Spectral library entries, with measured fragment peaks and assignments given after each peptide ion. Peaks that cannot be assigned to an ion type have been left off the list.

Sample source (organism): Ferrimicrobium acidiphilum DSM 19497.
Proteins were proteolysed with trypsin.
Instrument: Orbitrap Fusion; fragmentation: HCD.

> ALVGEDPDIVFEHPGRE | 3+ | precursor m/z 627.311
157.13 36 a2
185.13 34 b2
213.09 6 int DP
284.20 4 b3
302.10 5 int GED
401.17 8 int VGED
458.24 27 y4
542.28 7 y9++
565.94 4 y15+++
566.27 7 y15+++ isotope
595.29 17 y5
599.79 4 y10++
648.32 76 y11++
705.84 24 y12++
724.34 11 y6
770.35 10 y13++
798.87 100 y14++
839.40 6 y15-H2O++
848.40 50 y15++
871.40 33 y7
970.48 28 y8
1083.56 9 y9
1295.64 13 y11
Match probability: 0.99